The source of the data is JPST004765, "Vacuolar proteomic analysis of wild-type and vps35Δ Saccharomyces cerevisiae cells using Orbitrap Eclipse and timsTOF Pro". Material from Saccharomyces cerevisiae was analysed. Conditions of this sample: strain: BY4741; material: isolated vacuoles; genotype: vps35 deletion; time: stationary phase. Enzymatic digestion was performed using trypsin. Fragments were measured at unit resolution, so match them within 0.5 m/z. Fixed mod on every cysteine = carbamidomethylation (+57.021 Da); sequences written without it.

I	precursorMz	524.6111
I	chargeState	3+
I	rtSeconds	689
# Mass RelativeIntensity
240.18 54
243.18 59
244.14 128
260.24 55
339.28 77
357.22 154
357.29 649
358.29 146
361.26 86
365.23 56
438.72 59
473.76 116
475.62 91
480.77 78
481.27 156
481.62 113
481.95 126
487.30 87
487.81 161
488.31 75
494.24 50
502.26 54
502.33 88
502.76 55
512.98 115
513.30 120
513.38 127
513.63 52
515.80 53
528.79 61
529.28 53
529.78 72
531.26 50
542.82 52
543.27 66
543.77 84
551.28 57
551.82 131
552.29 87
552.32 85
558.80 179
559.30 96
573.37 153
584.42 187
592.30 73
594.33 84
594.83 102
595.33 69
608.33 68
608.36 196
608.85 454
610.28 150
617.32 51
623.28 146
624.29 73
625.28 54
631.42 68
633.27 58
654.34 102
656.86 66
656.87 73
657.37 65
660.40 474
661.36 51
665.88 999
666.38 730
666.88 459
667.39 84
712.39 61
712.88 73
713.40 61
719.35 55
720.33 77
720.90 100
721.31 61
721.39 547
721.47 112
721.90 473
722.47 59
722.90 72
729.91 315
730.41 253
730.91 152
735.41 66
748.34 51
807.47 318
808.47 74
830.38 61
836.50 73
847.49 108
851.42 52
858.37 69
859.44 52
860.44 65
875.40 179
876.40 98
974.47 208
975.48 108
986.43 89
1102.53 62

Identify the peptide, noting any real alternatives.
IKIDELFPPNEEK
Est. probability: 90%

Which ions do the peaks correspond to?
357.29 = y6++, 487.30 = y8++ or y12+++, 502.26 = y4-NH3, 551.82 = y9++, 584.42 = b10++, 665.88 = y11++, 712.39 = b6, 729.91 = y12++, 860.44 = y7, 1102.53 = y9

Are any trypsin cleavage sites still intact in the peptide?
1 (after K2).

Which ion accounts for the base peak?
The ion observed at m/z 665.88 is y11++. It represents the last 11 residues (IDELFPPNEEK), charge 2+.